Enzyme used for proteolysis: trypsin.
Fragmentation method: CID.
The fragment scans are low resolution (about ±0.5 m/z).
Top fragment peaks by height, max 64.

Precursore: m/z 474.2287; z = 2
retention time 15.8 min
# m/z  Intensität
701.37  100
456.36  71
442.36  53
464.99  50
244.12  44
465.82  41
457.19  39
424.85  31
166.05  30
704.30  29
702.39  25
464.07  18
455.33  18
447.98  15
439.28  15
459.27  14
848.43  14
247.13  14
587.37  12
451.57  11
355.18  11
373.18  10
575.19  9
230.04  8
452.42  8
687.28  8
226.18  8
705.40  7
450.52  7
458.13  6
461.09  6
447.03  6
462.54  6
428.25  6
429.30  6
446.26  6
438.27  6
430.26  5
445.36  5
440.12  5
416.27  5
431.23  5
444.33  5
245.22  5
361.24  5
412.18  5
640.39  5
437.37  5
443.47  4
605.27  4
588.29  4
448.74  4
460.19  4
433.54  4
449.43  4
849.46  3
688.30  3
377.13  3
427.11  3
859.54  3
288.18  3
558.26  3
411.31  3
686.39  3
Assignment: VM[Oxidation]NDVEPK, probability 99%
Chemical formula: C39H66N10O15S
Precursor mass error: -0.1 ppm
Backbone bonds with an ion: 5 of 7
Source protein: Multiple sugar transport system ATP-binding protein (SAMN02745229_02820, A0A1M5ZY59)
Protein's organism: Butyrivibrio fibrisolvens
Measured neutral mass: 946.443 Da
Assigned peaks:
- y2, 244.12
- y3, 373.18
- y5, 587.37
- y6, 701.37
- y7, 848.43
- y7++, 424.85
- b2, 247.13
- b3, 361.24
- b5, 575.19
- b6, 704.30
- y2-H2O, 226.18
- y3-H2O, 355.18
- y4-NH3, 455.33
- b5-NH3, 558.26
- b6-H2O, 686.39
- b6-NH3, 687.28
- parent-H2O++, 464.99
- y5 13C, 588.29
- b6-NH3 13C, 688.30
- y6 13C, 702.39
- b6 13C, 705.40
- y7 13C, 849.46